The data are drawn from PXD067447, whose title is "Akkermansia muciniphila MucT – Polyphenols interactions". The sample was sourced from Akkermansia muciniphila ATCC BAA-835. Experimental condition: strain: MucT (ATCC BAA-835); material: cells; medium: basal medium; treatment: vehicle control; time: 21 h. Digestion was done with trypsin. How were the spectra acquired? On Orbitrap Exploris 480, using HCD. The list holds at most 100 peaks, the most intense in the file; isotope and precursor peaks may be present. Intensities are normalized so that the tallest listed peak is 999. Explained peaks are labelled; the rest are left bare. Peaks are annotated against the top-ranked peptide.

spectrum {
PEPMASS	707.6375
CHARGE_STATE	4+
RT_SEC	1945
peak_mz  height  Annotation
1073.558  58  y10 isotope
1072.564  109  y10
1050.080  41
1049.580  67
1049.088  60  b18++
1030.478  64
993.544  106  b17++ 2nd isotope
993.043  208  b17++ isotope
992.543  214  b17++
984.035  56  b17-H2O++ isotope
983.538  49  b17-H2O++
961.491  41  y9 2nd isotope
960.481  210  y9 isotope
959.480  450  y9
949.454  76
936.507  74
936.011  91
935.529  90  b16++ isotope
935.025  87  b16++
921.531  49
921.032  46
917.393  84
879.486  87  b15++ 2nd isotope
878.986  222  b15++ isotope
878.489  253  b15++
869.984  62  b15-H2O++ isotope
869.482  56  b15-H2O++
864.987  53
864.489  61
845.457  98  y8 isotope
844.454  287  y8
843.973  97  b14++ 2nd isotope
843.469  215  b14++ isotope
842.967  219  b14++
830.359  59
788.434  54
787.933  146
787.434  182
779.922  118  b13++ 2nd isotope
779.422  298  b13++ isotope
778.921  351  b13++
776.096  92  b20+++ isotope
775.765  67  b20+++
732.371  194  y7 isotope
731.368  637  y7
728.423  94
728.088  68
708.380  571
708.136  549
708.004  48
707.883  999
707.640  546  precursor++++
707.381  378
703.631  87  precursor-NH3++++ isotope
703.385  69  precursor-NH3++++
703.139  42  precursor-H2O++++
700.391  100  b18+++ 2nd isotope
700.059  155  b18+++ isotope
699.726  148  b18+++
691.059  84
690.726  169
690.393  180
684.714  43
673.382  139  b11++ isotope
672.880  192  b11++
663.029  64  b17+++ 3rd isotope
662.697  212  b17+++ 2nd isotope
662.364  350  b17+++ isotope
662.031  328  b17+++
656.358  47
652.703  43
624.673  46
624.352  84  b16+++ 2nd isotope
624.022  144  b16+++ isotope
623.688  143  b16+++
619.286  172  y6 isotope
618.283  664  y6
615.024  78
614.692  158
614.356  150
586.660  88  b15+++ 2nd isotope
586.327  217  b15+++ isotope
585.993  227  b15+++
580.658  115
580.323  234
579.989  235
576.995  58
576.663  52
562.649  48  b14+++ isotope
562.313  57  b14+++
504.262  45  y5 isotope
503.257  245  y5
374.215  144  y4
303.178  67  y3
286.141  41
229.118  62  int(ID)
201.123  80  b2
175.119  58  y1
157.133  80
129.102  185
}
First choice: LSHRYLTGRFLPDKAIDILDEAGAR
ID confidence: secure
Mods: none | Chemical formula: C126H203N37O37 | Backbone bonds with an ion: 13 of 24 | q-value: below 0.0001 | Protein's organism: Akkermansia muciniphila | Neutral mass: 2826.521 Da